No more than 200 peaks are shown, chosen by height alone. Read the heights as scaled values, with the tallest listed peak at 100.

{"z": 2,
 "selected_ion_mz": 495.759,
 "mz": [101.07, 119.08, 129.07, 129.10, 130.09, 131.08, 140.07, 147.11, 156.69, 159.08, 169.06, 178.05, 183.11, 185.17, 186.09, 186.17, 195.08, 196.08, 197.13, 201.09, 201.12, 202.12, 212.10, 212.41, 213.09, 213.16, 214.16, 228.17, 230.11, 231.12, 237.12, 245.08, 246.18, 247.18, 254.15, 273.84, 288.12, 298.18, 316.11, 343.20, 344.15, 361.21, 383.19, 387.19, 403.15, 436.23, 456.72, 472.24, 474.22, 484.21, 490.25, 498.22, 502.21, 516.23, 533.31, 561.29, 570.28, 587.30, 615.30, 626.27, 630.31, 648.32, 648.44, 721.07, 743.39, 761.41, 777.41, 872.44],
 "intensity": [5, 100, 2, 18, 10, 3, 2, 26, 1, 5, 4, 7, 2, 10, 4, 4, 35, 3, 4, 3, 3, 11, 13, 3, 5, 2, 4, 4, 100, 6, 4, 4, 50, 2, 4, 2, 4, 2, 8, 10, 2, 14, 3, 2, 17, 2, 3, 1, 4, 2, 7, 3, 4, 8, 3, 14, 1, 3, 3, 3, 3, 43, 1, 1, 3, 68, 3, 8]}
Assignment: TQLSAEDVK 0.99
Modified residues: none
Formula: C41H71N11O17
Theoretical neutral mass: 989.5029 Da
Neutral mass: 989.503 Da
Residues whose order the peaks leave open: T1-Q2
Fragment assignments: {"101.07": "immonium Q", "129.10": "y1-H2O", "130.09": "y1-NH3", "131.08": "internal SA-CO", "147.11": "y1", "159.08": "internal SA", "183.11": "internal LS-H2O", "201.09": "internal AE", "201.12": "internal LS", "202.12": "a2", "212.10": "b2-H2O", "213.09": "b2-NH3", "228.17": "y2-H2O", "230.11": "b2", "231.12": "b2 isotope", "245.08": "internal ED", "246.18": "y2", "247.18": "y2 isotope", "288.12": "internal SAE", "316.11": "internal AED", "343.20": "b3", "344.15": "internal EDV", "361.21": "y3", "403.15": "internal SAED", "436.23": "y8-H2O++", "472.24": "y4-H2O", "490.25": "y4", "561.29": "y5", "630.31": "b6", "648.32": "y6", "761.41": "y7", "872.44": "y8-NH3"}

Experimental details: This one is from Bacillus subtilis subsp. subtilis str. 168. Conditions of this sample: strain: 168. For digestion, trypsin was used. Spectra were acquired on Q Exactive.